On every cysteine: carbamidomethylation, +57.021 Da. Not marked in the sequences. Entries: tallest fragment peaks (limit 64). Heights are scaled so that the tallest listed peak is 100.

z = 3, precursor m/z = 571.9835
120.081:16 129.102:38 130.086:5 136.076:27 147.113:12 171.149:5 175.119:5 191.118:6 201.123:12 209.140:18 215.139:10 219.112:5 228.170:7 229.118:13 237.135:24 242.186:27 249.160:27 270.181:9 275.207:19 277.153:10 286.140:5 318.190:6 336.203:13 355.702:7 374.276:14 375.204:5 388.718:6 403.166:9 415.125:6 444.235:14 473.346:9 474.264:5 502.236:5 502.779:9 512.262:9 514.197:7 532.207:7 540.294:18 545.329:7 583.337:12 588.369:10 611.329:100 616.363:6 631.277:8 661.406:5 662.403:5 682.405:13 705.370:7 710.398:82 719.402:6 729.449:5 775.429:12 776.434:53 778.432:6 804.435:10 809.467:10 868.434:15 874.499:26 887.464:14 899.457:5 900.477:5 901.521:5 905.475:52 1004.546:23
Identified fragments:
y1 +K: 147.113
y2 +K: 275.207
y3 +V: 374.276
y4 +V: 473.346
y5 +D: 588.369
y7 +GM: 776.434
y7^2: 388.718
y8 +E: 905.475
y9 +V: 1004.546
y9^2: 502.779
b2 +HV: 237.135
b3 +V: 336.203
b5 +FG: 540.294
b6 +A: 611.329
b7 +V: 710.398
b7^2: 355.702
b8 +V: 809.467
y1-H2O: 129.102
y1-NH3: 130.086
y8-H2O: 887.464
y8-H2O^2: 444.235
b3-H2O: 318.190
a2: 209.140
a6: 583.337
a7: 682.405
VE-CO internal: 201.123
VK internal: 228.170
VE internal: 229.118
AVV internal: 270.181
VEG internal: 286.140
VFGA internal: 375.204
GMDV internal: 403.166
immonium F: 120.081
Putative IDs:
1. HVVFGAVVEGMDVVKK (secure)
Modified residues: none | Molecular formula: C78H128N20O21S | Mass error: +0.2 ppm | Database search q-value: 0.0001 | Protein match: Peptidyl-prolyl cis-trans isomerase (PSYICH_LOCUS8913, A0A9P0D042) | Protein positions: 167-182 | Order taken from the database: H1-V2, F4-G5, G10-M11

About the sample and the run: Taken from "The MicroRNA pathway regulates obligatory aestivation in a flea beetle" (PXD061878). Taxon: Psylliodes chrysocephalus. Conditions of this sample: material: whole body, adult females (pool of 4). The enzyme used for digestion was trypsin. The peptide ions were fragmented by HCD; the mass spectrometer was Q Exactive.